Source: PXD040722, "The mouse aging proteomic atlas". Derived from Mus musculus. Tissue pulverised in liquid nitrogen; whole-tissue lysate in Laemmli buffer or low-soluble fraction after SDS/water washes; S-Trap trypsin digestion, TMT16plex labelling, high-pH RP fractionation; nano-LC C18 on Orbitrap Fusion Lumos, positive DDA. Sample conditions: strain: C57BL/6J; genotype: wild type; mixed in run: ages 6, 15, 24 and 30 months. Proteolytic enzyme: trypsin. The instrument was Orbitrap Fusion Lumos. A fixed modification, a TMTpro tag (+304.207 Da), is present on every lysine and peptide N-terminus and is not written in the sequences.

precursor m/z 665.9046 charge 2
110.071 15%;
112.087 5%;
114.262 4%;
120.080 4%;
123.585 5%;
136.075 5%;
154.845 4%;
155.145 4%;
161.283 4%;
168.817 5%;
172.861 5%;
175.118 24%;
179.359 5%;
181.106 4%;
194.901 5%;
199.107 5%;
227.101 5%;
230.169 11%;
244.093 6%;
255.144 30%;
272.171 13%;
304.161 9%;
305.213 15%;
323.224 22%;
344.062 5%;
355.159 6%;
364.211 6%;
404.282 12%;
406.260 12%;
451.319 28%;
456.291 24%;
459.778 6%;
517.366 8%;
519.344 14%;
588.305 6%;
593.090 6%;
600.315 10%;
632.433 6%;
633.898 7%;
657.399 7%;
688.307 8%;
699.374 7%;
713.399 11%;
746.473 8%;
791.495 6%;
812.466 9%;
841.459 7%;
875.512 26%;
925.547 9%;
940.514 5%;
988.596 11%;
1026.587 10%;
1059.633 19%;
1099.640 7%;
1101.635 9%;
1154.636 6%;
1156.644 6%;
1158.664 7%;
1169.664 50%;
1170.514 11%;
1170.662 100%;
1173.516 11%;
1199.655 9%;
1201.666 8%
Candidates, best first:
#1 TILNELAPR (confidence 0.99)
Modified residues: only the fixed ones; Chemical formula: C53[13C]7H104N14[15N]2O17; Calculated mass: 1329.7941 Da; Share of listed intensity explained: 31%; Bonds covered: 8 of 8; Protein match: COMM domain-containing protein 2 (Commd2, Q8BXC6); Protein's organism: Mus musculus; Precursor neutral mass: 1329.795 Da; Residues the ladder does not order: none
Annotated peaks: 112.087 (Imm-R-NH3), 175.118 (y1), 255.144 (y2-NH3), 272.171 (y2), 305.213 (intact tag), 406.260 (b1), 456.291 (y4), 519.344 (b2), 632.433 (b3), 699.374 (y6), 746.473 (b4), 812.466 (y7), 875.512 (b5), 925.547 (y8), 988.596 (b6), 1059.633 (b7)